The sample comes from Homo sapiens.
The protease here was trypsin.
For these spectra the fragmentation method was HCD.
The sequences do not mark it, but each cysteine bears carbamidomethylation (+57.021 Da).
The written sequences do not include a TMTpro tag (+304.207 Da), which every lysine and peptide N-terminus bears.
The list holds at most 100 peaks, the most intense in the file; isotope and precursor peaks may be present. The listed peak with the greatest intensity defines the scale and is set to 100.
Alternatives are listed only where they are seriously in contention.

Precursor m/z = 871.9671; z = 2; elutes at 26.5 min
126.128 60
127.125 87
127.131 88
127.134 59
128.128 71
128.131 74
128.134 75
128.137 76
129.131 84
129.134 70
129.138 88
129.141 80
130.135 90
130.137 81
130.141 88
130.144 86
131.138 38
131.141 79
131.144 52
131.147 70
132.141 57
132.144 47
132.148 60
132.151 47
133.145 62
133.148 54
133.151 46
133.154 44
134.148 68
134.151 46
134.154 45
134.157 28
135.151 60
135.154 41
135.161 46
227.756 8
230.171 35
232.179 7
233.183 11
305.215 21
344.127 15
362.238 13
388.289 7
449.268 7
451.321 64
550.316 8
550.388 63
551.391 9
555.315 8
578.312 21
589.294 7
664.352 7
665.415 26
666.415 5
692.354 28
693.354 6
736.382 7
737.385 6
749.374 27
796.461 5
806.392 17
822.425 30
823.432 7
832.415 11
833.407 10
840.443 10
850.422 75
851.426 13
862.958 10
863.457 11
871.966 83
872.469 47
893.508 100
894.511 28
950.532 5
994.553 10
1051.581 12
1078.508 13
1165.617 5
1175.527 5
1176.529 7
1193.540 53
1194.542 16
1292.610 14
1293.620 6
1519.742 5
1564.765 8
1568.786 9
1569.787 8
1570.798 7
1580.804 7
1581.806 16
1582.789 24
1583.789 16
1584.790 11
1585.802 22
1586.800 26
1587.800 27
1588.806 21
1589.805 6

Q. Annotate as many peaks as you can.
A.
- 126.128: reporter ion
- 127.125: reporter ion
- 127.131: reporter ion
- 127.134: reporter ion
- 128.128: reporter ion
- 128.131: reporter ion
- 128.134: reporter ion
- 128.137: reporter ion
- 129.131: reporter ion
- 129.134: reporter ion
- 129.138: reporter ion
- 129.141: reporter ion
- 130.135: reporter ion
- 130.137: reporter ion
- 130.141: reporter ion
- 130.144: reporter ion
- 131.138: reporter ion
- 131.141: reporter ion
- 131.144: reporter ion
- 131.147: reporter ion
- 132.141: reporter ion
- 132.144: reporter ion
- 132.148: reporter ion
- 132.151: reporter ion
- 133.145: reporter ion
- 133.148: reporter ion
- 133.151: reporter ion
- 133.154: reporter ion
- 134.148: reporter ion
- 134.151: reporter ion
- 134.154: reporter ion
- 134.157: reporter ion
- 135.151: reporter ion
- 135.154: reporter ion
- 135.161: reporter ion
- 305.215: intact tag
- 344.127: int. PMD
- 362.238: b1+
- 449.268: b2+
- 451.321: y1+
- 550.316: a3+
- 550.388: y2+
- 551.391: y2+ iso1
- 578.312: b3+
- 665.415: y3+
- 666.415: y3+ iso1
- 692.354: b4+
- 693.354: b4+ iso1
- 749.374: b5+
- 796.461: y4+
- 822.425: a6+
- 823.432: a6+ iso1
- 832.415: b6-H2O+
- 850.422: b6+
- 851.426: b6+ iso1
- 862.958: precursor-H2O++
- 863.457: precursor-H2O++ iso1
- 871.966: precursor++
- 872.469: precursor++ iso1
- 893.508: y5+
- 894.511: y5+ iso1
- 994.553: y6+
- 1051.581: y7+
- 1078.508: b8+
- 1165.617: y8+
- 1175.527: b9-H2O+
- 1176.529: b9-NH3+
- 1193.540: b9+
- 1194.542: b9+ iso1
- 1292.610: b10+
- 1293.620: b10+ iso1

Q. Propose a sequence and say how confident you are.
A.
* GSENGTPMDVK | confident

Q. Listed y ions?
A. y1, y2, y3, y4, y5, y6, y7 and y8.

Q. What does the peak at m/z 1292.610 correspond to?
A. The peak at m/z 1292.610 is assigned to b10+, which represents the first 10 residues (GSENGTPMDV), charge 1+.